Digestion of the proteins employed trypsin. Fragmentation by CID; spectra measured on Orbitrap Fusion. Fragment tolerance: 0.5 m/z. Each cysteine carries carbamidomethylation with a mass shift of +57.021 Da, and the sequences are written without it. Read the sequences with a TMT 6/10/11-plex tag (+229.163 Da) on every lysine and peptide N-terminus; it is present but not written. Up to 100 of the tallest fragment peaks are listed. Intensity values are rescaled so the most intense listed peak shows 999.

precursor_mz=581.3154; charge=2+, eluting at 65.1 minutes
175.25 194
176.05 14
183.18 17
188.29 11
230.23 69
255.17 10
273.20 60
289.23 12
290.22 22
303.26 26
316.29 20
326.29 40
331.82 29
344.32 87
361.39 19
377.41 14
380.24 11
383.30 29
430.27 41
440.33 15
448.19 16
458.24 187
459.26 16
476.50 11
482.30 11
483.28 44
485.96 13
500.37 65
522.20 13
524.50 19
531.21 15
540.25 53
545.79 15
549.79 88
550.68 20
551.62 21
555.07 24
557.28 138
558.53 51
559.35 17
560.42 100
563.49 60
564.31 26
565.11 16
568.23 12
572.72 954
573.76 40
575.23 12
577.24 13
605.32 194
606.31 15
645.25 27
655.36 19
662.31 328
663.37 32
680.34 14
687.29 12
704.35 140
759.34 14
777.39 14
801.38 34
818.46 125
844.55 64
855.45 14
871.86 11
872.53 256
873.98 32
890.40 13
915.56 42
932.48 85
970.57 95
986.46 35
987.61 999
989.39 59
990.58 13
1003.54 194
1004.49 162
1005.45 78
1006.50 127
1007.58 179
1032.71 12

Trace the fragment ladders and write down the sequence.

The precursor has m/z 581.3154 and charge 2+, which gives a neutral mass of 1160.616 Da.

In the y series, reading runs from the C-terminus and begins at water plus a proton (19.018):
y1 175.25: +156.23 = R
y2 290.22: +114.97 = D
y4 500.37: +210.15 = perhaps L/I + P (order unknown)
y5 557.28: +56.91 = G
y6 704.35: +147.07 = F
y7 818.46: +114.11 = N
What is left from the last y ion to MH+: 343.16 = N with the terminal +229.16

Starting from a proton (1.007), the b series reads from the N-terminus:
b1 344.32: +343.31 = N with the terminal +229.16
b2 458.24: +113.92 = N
b3 605.32: +147.08 = F
b4 662.31: +56.99 = G
b6 872.53: +210.22 = perhaps L/I + P (order unknown)
b7 987.61: +115.08 = D
Step from the final b ion to the whole peptide (MH+ - H2O): 156.00 = R

Partial sequence: NNFG{210.22}DR.

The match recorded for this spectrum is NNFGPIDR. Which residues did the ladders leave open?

210.22 = PI (calculated 210.137)
The peptide's calculated mass is 1160.614 Da.

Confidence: 99%
Ion assignments: 175.25 [y1], 290.22 [y2], 500.37 [y4], 557.28 [y5], 704.35 [y6], 818.46 [y7], 344.32 [b1], 458.24 [b2], 605.32 [b3], 662.31 [b4], 872.53 [b6], 987.61 [b7], 273.20 [y2-NH3], 483.28 [y4-NH3], 540.25 [y5-NH3], 801.38 [y7-NH3], 645.25 [b4-NH3], 970.57 [b7-NH3], 316.29 [a1], 430.27 [a2], 844.55 [a6], 572.72 [precursor-H2O^2+], 459.26 [b2 isotope], 606.31 [b3 isotope], 663.37 [b4 isotope]